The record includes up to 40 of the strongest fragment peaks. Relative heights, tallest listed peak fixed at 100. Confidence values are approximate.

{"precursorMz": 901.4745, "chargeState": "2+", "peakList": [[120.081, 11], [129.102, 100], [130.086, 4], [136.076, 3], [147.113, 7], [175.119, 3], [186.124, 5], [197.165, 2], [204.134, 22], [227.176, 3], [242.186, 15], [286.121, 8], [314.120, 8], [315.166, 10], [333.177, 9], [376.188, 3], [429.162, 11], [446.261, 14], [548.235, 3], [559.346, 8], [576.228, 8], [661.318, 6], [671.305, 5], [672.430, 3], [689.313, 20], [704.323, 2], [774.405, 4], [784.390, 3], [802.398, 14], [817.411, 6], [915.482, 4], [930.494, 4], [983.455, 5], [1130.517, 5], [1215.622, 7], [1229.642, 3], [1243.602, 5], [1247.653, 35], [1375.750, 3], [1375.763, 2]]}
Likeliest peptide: C(pyrocam)GILKPTDDFLILEGK (moderate, 70%); other (very low, 30%)
Neutral mass: 1800.934 Da
Fragment matches:
* 120.081 = F immonium
* 129.102 = y1-H2O
* 130.086 = y1-NH3
* 147.113 = y1
* 186.124 = y2-H2O
* 204.134 = y2
* 227.176 = internal IL
* 242.186 = internal LK
* 286.121 = a3
* 314.120 = b3
* 315.166 = y3-H2O
* 333.177 = y3
* 376.188 = internal DFL
* 429.162 = internal PTDD
* 446.261 = y4
* 559.346 = y5
* 576.228 = internal PTDDF
* 672.430 = y6
* 689.313 = internal PTDDFL
* 983.455 = b9
* 1130.517 = b10
* 1229.642 = y11-H2O
* 1243.602 = b11
* 1247.653 = y11
* 1375.750 = y12

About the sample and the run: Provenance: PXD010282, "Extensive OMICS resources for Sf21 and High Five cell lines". Species in the dataset: Spodoptera frugiperda and Trichoplusia ni. Sample details: strain: Sf21; material: cells; extract: tryptic peptides, high pH reversed-phase prefractionated; method: MaxQuant Andromeda peak list, HCD FTMS. The digesting enzyme was trypsin. The software merged each recognised isotope cluster into one peak at charge 1.